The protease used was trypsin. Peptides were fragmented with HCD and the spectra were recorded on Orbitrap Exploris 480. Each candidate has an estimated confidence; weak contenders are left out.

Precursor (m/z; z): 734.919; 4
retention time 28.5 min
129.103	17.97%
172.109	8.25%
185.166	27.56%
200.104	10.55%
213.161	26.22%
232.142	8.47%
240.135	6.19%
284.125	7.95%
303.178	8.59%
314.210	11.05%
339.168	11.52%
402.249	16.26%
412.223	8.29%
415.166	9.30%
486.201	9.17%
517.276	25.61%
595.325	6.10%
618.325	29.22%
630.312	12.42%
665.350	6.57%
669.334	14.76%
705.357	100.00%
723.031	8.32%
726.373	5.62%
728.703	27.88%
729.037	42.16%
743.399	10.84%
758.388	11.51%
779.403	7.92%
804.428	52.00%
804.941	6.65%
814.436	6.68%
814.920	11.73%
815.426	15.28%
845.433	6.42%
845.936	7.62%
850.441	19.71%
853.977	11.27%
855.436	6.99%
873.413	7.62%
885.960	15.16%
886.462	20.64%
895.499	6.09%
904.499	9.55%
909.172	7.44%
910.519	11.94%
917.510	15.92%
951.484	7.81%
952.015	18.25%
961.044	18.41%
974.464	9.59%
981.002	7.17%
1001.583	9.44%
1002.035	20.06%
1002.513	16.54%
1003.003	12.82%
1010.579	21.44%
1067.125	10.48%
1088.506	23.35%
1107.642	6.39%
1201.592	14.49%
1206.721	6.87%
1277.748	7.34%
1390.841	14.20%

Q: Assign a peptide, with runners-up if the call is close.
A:
- LVTPEGKPVSVVALKEGDTVLVSTDVAGR 0.99

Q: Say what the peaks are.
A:
185.166 a2
213.161 b2
232.142 y2
284.125 int. PEG
303.178 y3
314.210 b3
402.249 y4
412.223 int. PEGK
517.276 y5
618.325 y6
705.357 y7
804.428 y8
910.519 b18^2
917.510 y9
961.044 b19^2
1010.579 b20^2
1067.125 b21^2
1107.642 b11
1206.721 b12
1277.748 b13
1390.841 b14
Further peaks fit a co-eluting peptide: QATMAAAVEKINTDYTVYGR (3+), giving b2 200.104, y5 595.325, y6 758.388, y7 873.413, y8 974.464, y9 1088.506, y10 1201.592